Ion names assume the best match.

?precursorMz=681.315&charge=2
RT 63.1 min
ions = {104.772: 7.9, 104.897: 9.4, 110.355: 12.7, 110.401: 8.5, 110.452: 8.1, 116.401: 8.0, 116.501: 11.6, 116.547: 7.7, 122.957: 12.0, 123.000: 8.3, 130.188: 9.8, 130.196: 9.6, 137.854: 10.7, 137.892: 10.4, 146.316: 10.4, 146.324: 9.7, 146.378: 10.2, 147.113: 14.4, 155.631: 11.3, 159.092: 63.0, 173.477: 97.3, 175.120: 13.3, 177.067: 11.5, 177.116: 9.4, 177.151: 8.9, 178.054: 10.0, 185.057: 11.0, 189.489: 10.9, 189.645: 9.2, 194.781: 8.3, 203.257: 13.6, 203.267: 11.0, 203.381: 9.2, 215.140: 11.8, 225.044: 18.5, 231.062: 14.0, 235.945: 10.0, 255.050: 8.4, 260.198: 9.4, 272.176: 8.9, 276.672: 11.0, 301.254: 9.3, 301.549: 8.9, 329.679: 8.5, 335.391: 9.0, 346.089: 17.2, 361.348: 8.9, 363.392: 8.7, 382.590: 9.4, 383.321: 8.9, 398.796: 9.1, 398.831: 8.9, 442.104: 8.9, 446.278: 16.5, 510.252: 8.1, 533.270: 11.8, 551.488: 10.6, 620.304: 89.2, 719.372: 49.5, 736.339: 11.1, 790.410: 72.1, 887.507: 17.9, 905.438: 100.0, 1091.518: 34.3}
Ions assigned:
m/z 159.09: imm W
m/z 887.51: y7
m/z 346.09: b3
m/z 446.28: y3
m/z 147.11: y1
m/z 231.06: b2
m/z 260.20: y2
Top candidate: DDDEAEQLWLK (confidence 90%)
Modified residues: none
Calculated mass: 1360.6147 Da
Backbone bonds with an ion: 6 of 10
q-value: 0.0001
From protein: Alanine--tRNA ligase (alaS, P61700)
Position in protein: 132-142
Neutral mass: 1360.615 Da
Likely co-fragmented peptide: GDVWDAVSSVGDR, 2+, precursor 681.82. Ions: y1 175.12, y5 533.27, y6 620.30, y7 719.37, y8 790.41, y9 905.44, y10 1091.52

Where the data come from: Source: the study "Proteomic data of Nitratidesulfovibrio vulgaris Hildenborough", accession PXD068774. Taxonomy: Nitratidesulfovibrio vulgaris str. Hildenborough. Sample details: strain: Hildenborough DSM 644; material: whole cell pellet; treatment: no sulfamethoxazole; dose: 0 µM; medium: hydrogen, acetate, sulfate; time: day 31, late stationary phase; extract: tryptic digest of crude extract. The proteins underwent trypsin digestion. Acquisition details: instrument Orbitrap Fusion, fragmentation HCD.